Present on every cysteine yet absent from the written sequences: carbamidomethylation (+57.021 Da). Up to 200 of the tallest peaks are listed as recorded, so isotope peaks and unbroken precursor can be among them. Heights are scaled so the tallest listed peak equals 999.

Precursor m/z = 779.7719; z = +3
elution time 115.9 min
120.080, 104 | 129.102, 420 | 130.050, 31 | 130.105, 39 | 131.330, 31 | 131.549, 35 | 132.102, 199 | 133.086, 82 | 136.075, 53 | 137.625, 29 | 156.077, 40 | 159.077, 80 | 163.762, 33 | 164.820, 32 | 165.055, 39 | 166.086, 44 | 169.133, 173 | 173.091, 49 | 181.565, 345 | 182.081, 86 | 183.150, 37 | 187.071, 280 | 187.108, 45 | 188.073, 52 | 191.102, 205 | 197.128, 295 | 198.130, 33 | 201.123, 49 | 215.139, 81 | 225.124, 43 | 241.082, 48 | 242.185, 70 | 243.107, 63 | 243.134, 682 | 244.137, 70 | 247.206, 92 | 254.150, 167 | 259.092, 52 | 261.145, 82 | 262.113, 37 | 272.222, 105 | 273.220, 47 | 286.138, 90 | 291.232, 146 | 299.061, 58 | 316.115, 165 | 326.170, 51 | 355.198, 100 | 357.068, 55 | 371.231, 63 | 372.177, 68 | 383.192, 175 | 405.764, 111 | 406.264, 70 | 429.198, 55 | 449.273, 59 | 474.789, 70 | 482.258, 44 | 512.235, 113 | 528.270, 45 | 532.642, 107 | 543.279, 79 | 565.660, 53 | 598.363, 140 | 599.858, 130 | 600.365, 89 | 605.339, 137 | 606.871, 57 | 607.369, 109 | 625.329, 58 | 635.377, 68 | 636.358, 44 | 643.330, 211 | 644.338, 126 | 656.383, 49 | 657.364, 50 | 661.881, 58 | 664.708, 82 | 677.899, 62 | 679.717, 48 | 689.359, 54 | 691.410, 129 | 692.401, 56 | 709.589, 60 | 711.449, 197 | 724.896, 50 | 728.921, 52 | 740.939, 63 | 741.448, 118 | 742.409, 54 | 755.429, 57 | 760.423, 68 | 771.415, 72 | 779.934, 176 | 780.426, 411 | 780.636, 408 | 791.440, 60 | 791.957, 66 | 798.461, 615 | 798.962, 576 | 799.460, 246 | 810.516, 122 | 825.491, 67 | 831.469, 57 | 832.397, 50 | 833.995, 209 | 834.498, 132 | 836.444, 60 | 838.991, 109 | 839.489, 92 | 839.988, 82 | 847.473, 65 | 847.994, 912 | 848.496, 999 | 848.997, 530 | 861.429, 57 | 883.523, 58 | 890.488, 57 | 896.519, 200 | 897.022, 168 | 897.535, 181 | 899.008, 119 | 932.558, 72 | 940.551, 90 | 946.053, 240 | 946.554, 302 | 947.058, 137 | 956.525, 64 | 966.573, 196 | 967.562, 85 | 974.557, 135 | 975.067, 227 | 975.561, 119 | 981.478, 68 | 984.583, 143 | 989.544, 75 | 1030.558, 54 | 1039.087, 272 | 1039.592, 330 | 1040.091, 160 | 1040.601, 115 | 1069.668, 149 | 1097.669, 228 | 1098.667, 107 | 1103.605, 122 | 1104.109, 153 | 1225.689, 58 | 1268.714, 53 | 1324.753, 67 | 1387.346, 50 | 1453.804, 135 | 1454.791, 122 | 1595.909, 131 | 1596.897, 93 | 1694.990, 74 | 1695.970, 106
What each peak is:
y1+ +L: 132.10
y2+ +E: 261.15
y6+: 643.33
b2+ +IK: 242.19
b3+ +E: 371.23
b5+ +GD: 543.28
b7+ +IV: 755.43
b8+ +K: 883.52
b13++: 691.41
b14++ +V: 740.94
b15+ +D: 1595.91
b15++: 798.46
b16+ +V: 1694.99
b16++: 847.99
b17++ +P: 896.52
b18++ +V: 946.05
b19++ +G: 974.56
b20++ +E: 1039.09
b21++ +E: 1103.61
y2-H2O+: 243.13
y3-H2O+: 372.18
y4-H2O+: 429.20
y5-H2O+: 528.27
b16-H2O++: 838.99
b20-NH3++: 1030.56
internal PVG: 254.15
internal GDI: 286.14
internal GEE: 316.12
internal PVGE: 383.19
internal PVGEE: 512.24
y2-H2O+ M+1: 244.14
y6+ M+1: 644.34
b15++ M+1: 798.96
b15++ M+2: 799.46
b16-H2O++ M+1: 839.49
b16-H2O++ M+2: 839.99
b16++ M+1: 848.50
b16++ M+2: 849.00
b17++ M+1: 897.02
b18++ M+1: 946.55
b18++ M+2: 947.06
b19++ M+1: 975.07
b19++ M+2: 975.56
b20++ M+1: 1039.59
b20++ M+2: 1040.09
b20++ M+3: 1040.60
b21++ M+1: 1104.11
Candidate sequences:
#1 IKEGDIVKRTGAIVDVPVGEEL (near certain)
Modified residues: none
Calculated monoisotopic mass: 2336.2951 Da
Cleavages seen: 14 of 21
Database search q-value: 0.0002
Residues the ladder does not order: I1-K2, G4-D5, I6-V7, R9-I13

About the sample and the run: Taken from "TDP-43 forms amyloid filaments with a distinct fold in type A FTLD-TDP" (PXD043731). organism=Homo sapiens. Proteolysis: chymotrypsin. The measurements used Orbitrap Eclipse as the mass spectrometer and HCD for fragmentation.